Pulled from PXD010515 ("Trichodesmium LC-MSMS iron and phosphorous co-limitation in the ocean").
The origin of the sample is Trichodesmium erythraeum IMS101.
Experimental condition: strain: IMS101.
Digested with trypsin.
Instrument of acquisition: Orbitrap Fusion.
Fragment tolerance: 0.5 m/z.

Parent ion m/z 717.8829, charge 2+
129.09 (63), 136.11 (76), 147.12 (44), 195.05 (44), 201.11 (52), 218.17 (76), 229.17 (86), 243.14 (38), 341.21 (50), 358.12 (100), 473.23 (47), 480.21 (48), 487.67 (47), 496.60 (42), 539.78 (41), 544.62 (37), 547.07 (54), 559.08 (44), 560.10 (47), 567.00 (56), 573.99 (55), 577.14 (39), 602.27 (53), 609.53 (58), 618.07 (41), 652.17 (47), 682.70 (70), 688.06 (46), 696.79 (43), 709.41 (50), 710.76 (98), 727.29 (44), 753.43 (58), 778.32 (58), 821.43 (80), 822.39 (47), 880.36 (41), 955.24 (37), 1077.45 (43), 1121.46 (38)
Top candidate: NNEAGKLEVYVAK
Certainty: very high, 99%
PTMs: none | Bond coverage: 7 of 12 | Observed mass: 1433.751 Da | Residues the ladder does not order: A4-K6, E8-V9, Y10-V11
Matched peaks: b3 358.12, b2 229.17, y7 821.43, Y immonium 136.11, y2 218.17, y1-H2O 129.09, a2 201.11, y4 480.21, y7 iso1 822.39, y1 147.12, b7 727.29